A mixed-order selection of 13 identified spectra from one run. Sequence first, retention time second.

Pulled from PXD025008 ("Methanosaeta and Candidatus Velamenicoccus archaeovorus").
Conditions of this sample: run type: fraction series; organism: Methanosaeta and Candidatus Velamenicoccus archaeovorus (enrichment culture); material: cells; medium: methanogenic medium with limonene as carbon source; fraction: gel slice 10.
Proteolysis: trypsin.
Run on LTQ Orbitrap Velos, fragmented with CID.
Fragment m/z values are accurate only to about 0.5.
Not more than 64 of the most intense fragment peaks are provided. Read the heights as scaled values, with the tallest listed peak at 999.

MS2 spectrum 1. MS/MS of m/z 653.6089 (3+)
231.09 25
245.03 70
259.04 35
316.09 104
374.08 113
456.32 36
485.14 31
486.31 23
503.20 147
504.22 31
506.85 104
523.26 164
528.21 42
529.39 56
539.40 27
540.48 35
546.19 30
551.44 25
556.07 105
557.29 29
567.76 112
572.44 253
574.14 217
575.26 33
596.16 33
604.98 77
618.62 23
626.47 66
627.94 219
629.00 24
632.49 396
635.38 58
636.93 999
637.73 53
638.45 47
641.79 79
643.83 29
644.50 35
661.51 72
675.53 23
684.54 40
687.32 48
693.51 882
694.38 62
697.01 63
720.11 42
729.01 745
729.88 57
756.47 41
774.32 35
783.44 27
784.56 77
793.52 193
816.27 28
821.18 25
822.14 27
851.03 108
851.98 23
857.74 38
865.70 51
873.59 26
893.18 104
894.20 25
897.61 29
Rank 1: (pyro)-QFDEAIEMTHHM(ox)WER
Probability correct: 95%
Peak labels:
m/z 774.32: y_5
m/z 506.85: y_7^2+
m/z 572.44: y_8^2+
m/z 636.93: y_9^2+
m/z 693.51: y_10^2+
m/z 729.01: y_11^2+
m/z 793.52: y_12^2+
m/z 851.03: y_13^2+
m/z 567.76: y_13^3+
m/z 259.04: b_2
m/z 374.08: b_3
m/z 503.20: b_4
m/z 574.14: b_5
m/z 687.32: b_6
m/z 816.27: b_7
m/z 627.94: y_9-H2O^2+
m/z 556.07: b_5-H2O
m/z 231.09: a_2
m/z 893.18: b_14^2+ or y_6-H2O
m/z 504.22: b_4 M+1
m/z 575.26: b_5 M+1
Elution time: 59.7 minutes

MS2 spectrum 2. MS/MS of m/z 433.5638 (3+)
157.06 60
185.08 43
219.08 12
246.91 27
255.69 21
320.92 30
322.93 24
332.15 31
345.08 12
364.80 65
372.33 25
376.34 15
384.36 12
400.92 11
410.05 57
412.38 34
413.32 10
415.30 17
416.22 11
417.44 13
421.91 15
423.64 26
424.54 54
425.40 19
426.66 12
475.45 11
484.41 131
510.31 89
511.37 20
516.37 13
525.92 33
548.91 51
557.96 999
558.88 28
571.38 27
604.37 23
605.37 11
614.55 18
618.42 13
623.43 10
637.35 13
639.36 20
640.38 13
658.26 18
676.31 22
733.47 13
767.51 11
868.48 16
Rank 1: AIM(ox)VTGSLPEHK
Probability correct: 99%
Peak labels:
m/z 510.31: y_4
m/z 255.69: y_4^2+
m/z 484.41: y_9^2+
m/z 557.96: y_10^2+
m/z 372.33: y_10^3+
m/z 410.05: y_11^3+
m/z 185.08: b_2
m/z 332.15: b_3
m/z 676.31: b_7
m/z 548.91: y_10-H2O^2+
m/z 157.06: a_2
m/z 511.37: y_4 M+1
Elution time: 25.9 minutes

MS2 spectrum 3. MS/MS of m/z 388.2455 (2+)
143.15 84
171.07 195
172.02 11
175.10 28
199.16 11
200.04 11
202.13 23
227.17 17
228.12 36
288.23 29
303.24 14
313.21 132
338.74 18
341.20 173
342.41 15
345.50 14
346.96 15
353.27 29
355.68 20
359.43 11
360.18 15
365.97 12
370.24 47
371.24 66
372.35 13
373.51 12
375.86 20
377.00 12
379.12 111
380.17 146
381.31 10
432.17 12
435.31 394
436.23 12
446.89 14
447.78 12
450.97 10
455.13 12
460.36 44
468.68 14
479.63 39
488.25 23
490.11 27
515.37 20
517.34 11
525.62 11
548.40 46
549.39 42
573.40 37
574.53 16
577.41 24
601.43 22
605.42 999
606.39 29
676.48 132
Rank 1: VAGIFIR
Probability correct: 99%
Peak labels:
m/z 175.10: y_1
m/z 288.23: y_2
m/z 435.31: y_3
m/z 548.40: y_4
m/z 605.42: y_5
m/z 676.48: y_6
m/z 171.07: b_2
m/z 228.12: b_3
m/z 341.20: b_4
m/z 488.25: b_5
m/z 601.43: b_6
m/z 143.15: a_2
m/z 313.21: a_4
m/z 460.36: a_5
m/z 573.40: a_6
m/z 379.12: p-H2O^2+
m/z 380.17: p-NH3^2+
m/z 436.23: y_3 M+1
m/z 606.39: y_5 M+1
Elution time: 36.8 minutes

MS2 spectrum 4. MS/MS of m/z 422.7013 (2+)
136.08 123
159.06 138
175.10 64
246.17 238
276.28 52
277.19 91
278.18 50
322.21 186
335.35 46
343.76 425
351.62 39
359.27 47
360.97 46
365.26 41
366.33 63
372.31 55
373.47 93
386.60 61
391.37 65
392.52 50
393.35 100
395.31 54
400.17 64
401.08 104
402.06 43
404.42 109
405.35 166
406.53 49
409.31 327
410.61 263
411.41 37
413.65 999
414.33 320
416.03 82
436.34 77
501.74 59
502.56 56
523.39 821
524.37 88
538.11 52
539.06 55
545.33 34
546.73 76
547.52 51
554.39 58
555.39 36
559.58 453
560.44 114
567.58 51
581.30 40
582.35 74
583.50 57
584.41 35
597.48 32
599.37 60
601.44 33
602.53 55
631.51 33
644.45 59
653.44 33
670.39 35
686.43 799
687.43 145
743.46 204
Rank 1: TGYNYAR
Probability correct: 99%
Peak labels:
m/z 246.17: y_2
m/z 409.31: y_3
m/z 523.39: y_4
m/z 686.43: y_5
m/z 343.76: y_5^2+
m/z 743.46: y_6
m/z 159.06: b_2
m/z 322.21: b_3
m/z 436.34: b_4
m/z 599.37: b_5
m/z 670.39: b_6
m/z 391.37: y_3-H2O
m/z 581.30: b_5-H2O
m/z 582.35: b_5-NH3
m/z 653.44: b_6-NH3
m/z 413.65: p-H2O^2+
m/z 136.08: Y immonium
m/z 524.37: y_4 M+1
m/z 687.43: y_5 M+1
Elution time: 15.0 minutes

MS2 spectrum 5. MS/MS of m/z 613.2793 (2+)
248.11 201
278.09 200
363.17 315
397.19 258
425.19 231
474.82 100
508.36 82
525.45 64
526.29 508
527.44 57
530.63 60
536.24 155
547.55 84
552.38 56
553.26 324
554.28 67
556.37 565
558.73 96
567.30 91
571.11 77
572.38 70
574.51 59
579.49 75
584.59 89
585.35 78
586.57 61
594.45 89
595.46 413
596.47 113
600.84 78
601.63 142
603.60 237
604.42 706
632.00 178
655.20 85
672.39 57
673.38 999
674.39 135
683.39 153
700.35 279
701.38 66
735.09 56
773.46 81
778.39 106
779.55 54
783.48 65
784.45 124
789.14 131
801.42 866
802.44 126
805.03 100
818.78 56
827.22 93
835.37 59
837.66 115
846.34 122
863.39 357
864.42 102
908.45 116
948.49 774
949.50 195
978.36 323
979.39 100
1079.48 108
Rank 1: GGYFQFYDTK
Probability correct: 99%
Peak labels:
m/z 248.11: y_2
m/z 363.17: y_3
m/z 526.29: y_4
m/z 673.38: y_5
m/z 801.42: y_6
m/z 948.49: y_7
m/z 474.82: y_7^2+
m/z 556.37: y_8^2+
m/z 278.09: b_3
m/z 425.19: b_4
m/z 553.26: b_5
m/z 700.35: b_6
m/z 863.39: b_7
m/z 978.36: b_8
m/z 1079.48: b_9
m/z 508.36: y_4-H2O
m/z 783.48: y_6-H2O
m/z 536.24: b_5-NH3
m/z 683.39: b_6-NH3
m/z 846.34: b_7-NH3
m/z 397.19: a_4
m/z 672.39: a_6
m/z 835.37: a_7
m/z 604.42: p-H2O^2+
m/z 527.44: y_4 M+1
m/z 554.28: b_5 M+1
m/z 674.39: y_5 M+1
m/z 701.38: b_6 M+1
m/z 802.44: y_6 M+1
m/z 864.42: b_7 M+1
m/z 949.50: y_7 M+1
m/z 979.39: b_8 M+1
Elution time: 51.1 minutes

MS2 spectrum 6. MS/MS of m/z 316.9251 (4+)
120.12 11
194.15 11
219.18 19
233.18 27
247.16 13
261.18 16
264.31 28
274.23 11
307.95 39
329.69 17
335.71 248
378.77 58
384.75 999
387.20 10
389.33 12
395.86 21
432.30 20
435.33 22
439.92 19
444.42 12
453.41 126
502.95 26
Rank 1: IFVDHEHLVR
Probability correct: 99%
Peak labels:
m/z 395.86: y_6^2+
m/z 264.31: y_6^3+
m/z 453.41: y_7^2+
m/z 502.95: y_8^2+
m/z 335.71: y_8^3+
m/z 384.75: y_9^3+
m/z 233.18: a_2
Elution time: 28.4 minutes

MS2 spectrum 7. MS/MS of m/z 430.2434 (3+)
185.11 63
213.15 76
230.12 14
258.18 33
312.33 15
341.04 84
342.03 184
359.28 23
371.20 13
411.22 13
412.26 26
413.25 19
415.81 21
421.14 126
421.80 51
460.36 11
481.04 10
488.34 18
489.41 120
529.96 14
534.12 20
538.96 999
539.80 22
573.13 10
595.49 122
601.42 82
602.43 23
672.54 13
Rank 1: VLVFSHGFNIR
Probability correct: 99%
Peak labels:
m/z 415.81: y_7^2+
m/z 489.41: y_8^2+
m/z 538.96: y_9^2+
m/z 595.49: y_10^2+
m/z 213.15: b_2
m/z 342.03: b_6^2+
m/z 185.11: a_2
Elution time: 47.9 minutes

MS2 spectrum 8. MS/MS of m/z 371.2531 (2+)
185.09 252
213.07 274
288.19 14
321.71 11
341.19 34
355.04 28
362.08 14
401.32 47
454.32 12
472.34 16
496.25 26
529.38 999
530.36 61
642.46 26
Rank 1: VIGAIIR
Probability correct: 98%
Peak labels:
m/z 288.19: y_2
m/z 401.32: y_3
m/z 472.34: y_4
m/z 529.38: y_5
m/z 642.46: y_6
m/z 213.07: b_2
m/z 341.19: b_4
m/z 185.09: a_2
m/z 530.36: y_5 M+1
Elution time: 28.9 minutes

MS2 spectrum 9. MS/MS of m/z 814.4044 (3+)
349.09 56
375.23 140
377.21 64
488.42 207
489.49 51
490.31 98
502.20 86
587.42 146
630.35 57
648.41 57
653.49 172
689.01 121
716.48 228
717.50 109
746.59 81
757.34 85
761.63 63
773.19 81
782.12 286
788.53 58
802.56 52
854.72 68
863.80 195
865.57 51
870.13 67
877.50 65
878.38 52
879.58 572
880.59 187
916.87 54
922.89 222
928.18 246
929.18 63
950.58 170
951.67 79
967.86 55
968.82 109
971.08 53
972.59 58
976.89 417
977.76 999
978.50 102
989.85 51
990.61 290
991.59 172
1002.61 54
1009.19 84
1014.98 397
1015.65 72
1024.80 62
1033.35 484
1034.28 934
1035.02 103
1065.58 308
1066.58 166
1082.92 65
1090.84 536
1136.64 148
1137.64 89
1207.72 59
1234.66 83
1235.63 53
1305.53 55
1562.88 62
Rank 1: GYGVIGTSAAIDEAADAYEVLLDK
Probability correct: 99%
Peak labels:
m/z 375.23: y_3
m/z 488.42: y_4
m/z 587.42: y_5
m/z 716.48: y_6
m/z 879.58: y_7
m/z 950.58: y_8
m/z 1065.58: y_9
m/z 1136.64: y_10
m/z 1207.72: y_11
m/z 976.89: y_19^2+
m/z 1033.35: y_20^2+
m/z 377.21: b_4
m/z 490.31: b_5
m/z 648.41: b_7
m/z 877.50: b_10
m/z 990.61: b_11
m/z 1234.66: b_13
m/z 653.49: b_14^2+
m/z 689.01: b_15^2+
m/z 746.59: b_16^2+
m/z 1562.88: b_17
m/z 782.12: b_17^2+
m/z 863.80: b_18^2+
m/z 928.18: b_19^2+
m/z 977.76: b_20^2+
m/z 1034.28: b_21^2+
m/z 1090.84: b_22^2+
m/z 630.35: b_7-H2O
m/z 788.53: b_9-H2O
m/z 972.59: b_11-H2O
m/z 773.19: b_17-H2O^2+
m/z 489.49: y_4 M+1
m/z 717.50: y_6 M+1
m/z 880.59: y_7 M+1
m/z 951.67: y_8 M+1
m/z 991.59: b_11 M+1
m/z 1066.58: y_9 M+1
m/z 1137.64: y_10 M+1
m/z 1235.63: b_13 M+1
Elution time: 75.0 minutes

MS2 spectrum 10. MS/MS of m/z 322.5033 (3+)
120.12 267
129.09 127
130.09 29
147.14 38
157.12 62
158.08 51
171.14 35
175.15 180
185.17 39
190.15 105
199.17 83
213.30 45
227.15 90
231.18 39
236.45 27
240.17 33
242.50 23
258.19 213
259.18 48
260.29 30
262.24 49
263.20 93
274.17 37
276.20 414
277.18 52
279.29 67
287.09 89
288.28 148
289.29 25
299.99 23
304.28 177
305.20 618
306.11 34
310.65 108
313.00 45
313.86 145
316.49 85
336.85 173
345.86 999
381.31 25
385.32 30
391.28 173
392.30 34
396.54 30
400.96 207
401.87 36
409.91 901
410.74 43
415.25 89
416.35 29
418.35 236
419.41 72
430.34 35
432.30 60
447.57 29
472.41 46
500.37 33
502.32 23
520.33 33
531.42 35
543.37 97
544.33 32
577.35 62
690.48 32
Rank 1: FKLGEDEK
Probability correct: 98%
Peak labels:
m/z 147.14: y_1
m/z 391.28: y_3
m/z 520.33: y_4
m/z 577.35: y_5
m/z 409.91: y_7^2+
m/z 288.28: b_5^2+
m/z 129.09: y_1-H2O
m/z 258.19: b_2-H2O or y_2-H2O
m/z 276.20: y_2 or b_2
m/z 336.85: b_6-H2O^2+ or y_6-H2O^2+
m/z 345.86: y_6^2+ or b_6^2+
m/z 316.49: p-H2O^3+
m/z 120.12: F immonium
m/z 392.30: y_3 M+1
Elution time: 20.5 minutes

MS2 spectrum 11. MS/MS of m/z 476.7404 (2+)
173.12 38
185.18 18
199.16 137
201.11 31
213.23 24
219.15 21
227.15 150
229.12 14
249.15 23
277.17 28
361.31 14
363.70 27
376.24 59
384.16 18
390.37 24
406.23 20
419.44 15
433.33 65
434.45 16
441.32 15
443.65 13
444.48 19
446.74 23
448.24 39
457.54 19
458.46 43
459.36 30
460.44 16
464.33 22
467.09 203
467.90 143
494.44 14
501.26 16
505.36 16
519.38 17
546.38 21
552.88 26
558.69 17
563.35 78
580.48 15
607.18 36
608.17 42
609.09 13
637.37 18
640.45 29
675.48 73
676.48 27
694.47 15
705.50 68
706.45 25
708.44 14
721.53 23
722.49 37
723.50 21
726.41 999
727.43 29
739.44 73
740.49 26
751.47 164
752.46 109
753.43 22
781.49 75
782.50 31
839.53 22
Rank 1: IIYDSEGR
Probability correct: 95%
Peak labels:
m/z 448.24: y_4
m/z 563.35: y_5
m/z 726.41: y_6
m/z 839.53: y_7
m/z 227.15: b_2
m/z 390.37: b_3
m/z 721.53: b_6
m/z 199.16: a_2
m/z 727.43: y_6 M+1
Elution time: 22.6 minutes

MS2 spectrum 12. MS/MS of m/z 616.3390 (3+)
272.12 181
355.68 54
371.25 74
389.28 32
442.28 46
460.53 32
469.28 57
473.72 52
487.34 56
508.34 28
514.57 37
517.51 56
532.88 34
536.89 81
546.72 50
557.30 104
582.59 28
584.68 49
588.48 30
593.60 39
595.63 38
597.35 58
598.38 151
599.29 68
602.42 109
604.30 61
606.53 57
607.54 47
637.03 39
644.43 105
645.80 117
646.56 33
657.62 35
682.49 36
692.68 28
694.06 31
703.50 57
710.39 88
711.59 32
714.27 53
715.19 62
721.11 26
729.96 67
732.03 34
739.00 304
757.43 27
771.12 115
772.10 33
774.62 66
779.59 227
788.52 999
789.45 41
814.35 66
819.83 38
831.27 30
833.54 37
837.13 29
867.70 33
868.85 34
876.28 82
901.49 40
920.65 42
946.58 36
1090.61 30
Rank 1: RVSFTELLSGLSDAVPR
Probability correct: 99%
Peak labels:
m/z 272.12: y_2
m/z 371.25: y_3
m/z 442.28: y_4
m/z 557.30: y_5
m/z 644.43: y_6
m/z 757.43: y_7
m/z 814.35: y_8
m/z 901.49: y_9
m/z 833.54: b_7
m/z 946.58: b_8
m/z 473.72: b_8^2+
m/z 1090.61: b_10
m/z 602.42: b_11^2+
m/z 645.80: b_12^2+
m/z 739.00: b_14^2+
m/z 788.52: b_15^2+
m/z 536.89: b_10-H2O^2+
m/z 779.59: b_15-H2O^2+
Elution time: 74.1 minutes

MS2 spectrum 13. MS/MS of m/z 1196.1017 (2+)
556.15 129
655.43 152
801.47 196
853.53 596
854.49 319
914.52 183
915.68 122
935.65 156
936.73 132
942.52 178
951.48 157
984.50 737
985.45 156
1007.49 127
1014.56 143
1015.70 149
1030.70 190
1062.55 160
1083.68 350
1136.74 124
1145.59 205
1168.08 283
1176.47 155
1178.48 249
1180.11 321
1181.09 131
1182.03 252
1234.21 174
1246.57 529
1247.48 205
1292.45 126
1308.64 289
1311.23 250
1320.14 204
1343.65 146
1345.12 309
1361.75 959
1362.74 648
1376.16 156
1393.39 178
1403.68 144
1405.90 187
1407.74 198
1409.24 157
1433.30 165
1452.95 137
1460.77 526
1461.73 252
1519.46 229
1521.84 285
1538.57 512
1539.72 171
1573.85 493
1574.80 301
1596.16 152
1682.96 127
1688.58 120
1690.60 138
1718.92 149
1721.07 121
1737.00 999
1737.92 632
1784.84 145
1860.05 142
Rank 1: VDNNLVYLVDYVMGSTYANLK
Probability correct: 99%
Peak labels:
m/z 853.53: y_8
m/z 984.50: y_9
m/z 1083.68: y_10
m/z 1246.57: y_11
m/z 1361.75: y_12
m/z 1460.77: y_13
m/z 1573.85: y_14
m/z 1737.00: y_15
m/z 556.15: b_5
m/z 655.43: b_6
m/z 1030.70: b_9
m/z 1145.59: b_10
m/z 1308.64: b_11
m/z 1407.74: b_12
m/z 1538.57: b_13
m/z 1682.96: b_15
m/z 1343.65: y_12-H2O
m/z 1718.92: y_15-H2O
m/z 801.47: b_7-NH3
m/z 914.52: b_8-NH3
m/z 1521.84: b_13-NH3
m/z 854.49: y_8 M+1
m/z 915.68: b_8-NH3 M+1
m/z 985.45: y_9 M+1
m/z 1247.48: y_11 M+1
m/z 1362.74: y_12 M+1
m/z 1461.73: y_13 M+1
m/z 1539.72: b_13 M+1
m/z 1574.80: y_14 M+1
m/z 1737.92: y_15 M+1
Elution time: 76.5 minutes